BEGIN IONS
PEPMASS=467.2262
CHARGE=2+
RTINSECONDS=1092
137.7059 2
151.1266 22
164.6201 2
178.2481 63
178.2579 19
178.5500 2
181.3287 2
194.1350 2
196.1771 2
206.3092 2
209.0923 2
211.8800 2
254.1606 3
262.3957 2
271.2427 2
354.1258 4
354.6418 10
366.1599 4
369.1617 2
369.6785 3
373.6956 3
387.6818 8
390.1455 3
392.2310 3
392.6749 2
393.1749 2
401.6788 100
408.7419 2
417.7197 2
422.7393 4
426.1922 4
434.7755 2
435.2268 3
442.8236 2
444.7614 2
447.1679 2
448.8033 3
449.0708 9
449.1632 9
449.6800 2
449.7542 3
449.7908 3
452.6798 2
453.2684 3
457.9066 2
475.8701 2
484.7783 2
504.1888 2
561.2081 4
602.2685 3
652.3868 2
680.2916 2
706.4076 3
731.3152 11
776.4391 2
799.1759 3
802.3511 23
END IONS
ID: RPSGGM(+15.99)EAL (probable)
Mods: oxidation on M6
Precursor error: -0.8 ppm
Bond coverage: 4 of 8
Protein match: Zinc finger protein 512B (ZNF512B, Q96KM6)
Protein positions: 394-402
Measured neutral mass: 932.438 Da
Stretches of unproven order: R1-P2, S3-M6
Interpreted peaks: b8²⁺ = 401.6788 | b8 = 802.3511 | b7 = 731.3152 | b7²⁺ = 366.1599 | parent-CH4SO²⁺ = 435.2268 | b2 = 254.1606 | b6 = 602.2685 | y7 = 680.2916 | b8-H2O²⁺ = 392.6749
Probable second peptide in the scan: QPFGGGSHM(+15.99) [z=2] - y3 = 390.1455 | y4 = 447.1679 | y5 = 504.1888 | y6 = 561.2081

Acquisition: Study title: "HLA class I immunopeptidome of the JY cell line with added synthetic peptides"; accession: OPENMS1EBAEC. The sample derives from Homo sapiens. HLA class I peptides from JY cells, spiked with synthetic peptides; DDA LC-MS/MS with precursor range 400-650 m/z. The sample: strain: JY cell line. Take into account that no protease digestion was applied to these peptides. The peptide ions were fragmented by CID.